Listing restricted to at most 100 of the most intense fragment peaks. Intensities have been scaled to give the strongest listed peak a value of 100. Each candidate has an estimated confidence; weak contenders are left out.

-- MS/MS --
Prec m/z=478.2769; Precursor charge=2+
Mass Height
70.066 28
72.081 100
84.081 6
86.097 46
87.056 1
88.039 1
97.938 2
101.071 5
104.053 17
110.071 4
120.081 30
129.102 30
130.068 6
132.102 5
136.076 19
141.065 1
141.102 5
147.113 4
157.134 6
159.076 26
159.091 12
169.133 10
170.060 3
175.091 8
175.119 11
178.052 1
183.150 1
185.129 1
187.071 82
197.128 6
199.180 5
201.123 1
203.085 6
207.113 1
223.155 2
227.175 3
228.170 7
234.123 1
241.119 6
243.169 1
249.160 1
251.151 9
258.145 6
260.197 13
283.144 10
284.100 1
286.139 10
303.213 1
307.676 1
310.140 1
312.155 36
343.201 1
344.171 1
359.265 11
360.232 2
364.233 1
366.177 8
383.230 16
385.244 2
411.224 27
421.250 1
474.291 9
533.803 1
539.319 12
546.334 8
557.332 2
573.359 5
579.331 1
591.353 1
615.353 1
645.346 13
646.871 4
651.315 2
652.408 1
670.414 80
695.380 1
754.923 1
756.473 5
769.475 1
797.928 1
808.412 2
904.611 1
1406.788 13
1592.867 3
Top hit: DAVPVDVKI [secure]
Molecular formula: C43H74N10O14
Theoretical neutral mass: 954.5386 Da
Precursor error: +0.7 ppm
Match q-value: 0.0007
Protein: Cytochrome c oxidase subunit 5B, mitochondrial (NEMVEDRAFT_v1g116927, A7SG22)
Neutral mass: 954.539 Da
Ions assigned: [(70.066, "Imm-P"), (72.081, "Imm-V"), (84.081, "Imm-K-NH3"), (86.097, "Imm-L/I"), (88.039, "a1"), (132.102, "y1"), (159.076, "a2"), (169.133, "int. VP-CO"), (187.071, "b2"), (197.128, "int. VP"), (228.170, "int. VK"), (243.169, "y2-NH3"), (258.145, "a3"), (260.197, "y2"), (286.139, "b3"), (312.155, "int. PVD"), (359.265, "y3"), (385.244, "y7++"), (411.224, "int. VPVD"), (474.291, "y4"), (539.319, "int. PVDVK"), (573.359, "y5"), (652.408, "y6-H2O"), (670.414, "y6"), (769.475, "y7")]

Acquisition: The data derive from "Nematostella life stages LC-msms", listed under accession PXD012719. Derived from Nematostella vectensis. Digestion protease: trypsin. The instrument in this experiment was Q Exactive. Fragments with a clear isotope pattern were recalculated as singly charged ions.